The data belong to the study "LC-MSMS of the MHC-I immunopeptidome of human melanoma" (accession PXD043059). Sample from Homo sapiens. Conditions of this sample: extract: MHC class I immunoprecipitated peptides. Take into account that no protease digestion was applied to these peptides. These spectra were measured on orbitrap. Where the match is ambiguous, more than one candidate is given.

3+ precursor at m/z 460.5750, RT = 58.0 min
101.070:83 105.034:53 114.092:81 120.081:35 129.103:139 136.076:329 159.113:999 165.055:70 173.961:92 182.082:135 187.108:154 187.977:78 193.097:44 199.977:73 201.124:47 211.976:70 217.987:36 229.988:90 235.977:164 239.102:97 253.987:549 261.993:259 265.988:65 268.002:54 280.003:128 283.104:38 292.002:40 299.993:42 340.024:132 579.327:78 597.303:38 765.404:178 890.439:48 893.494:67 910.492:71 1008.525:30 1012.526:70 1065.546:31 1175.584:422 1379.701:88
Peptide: SVQGDKWRALGY, very strong, 99%
Elemental formula: C62H94N18O18
Theoretical neutral mass: 1378.6993 Da
Share of listed intensity explained: 52%
Cleavages seen: 8 of 11
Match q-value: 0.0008
Protein's organism: Homo sapiens
Observed mass: 1378.703 Da
Order not shown by the fragments: S1-V2, R8-L10
Annotated peaks:
101.070 Q immonium
136.076 Y immonium
159.113 a2
182.082 y1
187.108 b2
239.102 y2
579.327 y5
597.303 y10^2
765.404 y6
893.494 y7
1008.525 y8
1065.546 y9
1175.584 y10-18
1379.701 prec